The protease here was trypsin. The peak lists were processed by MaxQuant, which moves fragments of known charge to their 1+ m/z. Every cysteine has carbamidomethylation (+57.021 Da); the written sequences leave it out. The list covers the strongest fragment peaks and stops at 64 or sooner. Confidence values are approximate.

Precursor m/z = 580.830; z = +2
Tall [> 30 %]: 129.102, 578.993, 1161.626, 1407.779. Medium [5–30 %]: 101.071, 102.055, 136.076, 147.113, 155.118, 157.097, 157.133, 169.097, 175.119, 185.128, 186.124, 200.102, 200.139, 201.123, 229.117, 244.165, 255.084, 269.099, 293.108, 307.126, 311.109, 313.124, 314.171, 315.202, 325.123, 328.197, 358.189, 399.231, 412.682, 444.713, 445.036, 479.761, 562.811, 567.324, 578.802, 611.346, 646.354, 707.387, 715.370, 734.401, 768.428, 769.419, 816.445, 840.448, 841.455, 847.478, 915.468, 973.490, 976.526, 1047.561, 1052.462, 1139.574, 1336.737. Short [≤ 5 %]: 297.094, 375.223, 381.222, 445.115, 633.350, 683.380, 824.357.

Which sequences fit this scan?
IAEITTQKEK
Confidence: 0.99

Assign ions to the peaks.
101.071 is imm. Q | 102.055 is imm. E | 129.102 is y1-H2O | 147.113 is y1 | 157.133 is a2 | 185.128 is b2 | 314.171 is b3 | 479.761 is y8-H2O 2+ | 611.346 is b6-H2O | 633.350 is y5 | 734.401 is y6 | 847.478 is y7 | 976.526 is y8 | 1047.561 is y9

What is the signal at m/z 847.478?
m/z 847.478: y7, the last 7 residues (ITTQKEK), charge 1+.

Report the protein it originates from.
Structural maintenance of chromosomes protein 4 (Smc4, Q8CG47, Mus musculus), residues 332 to 341.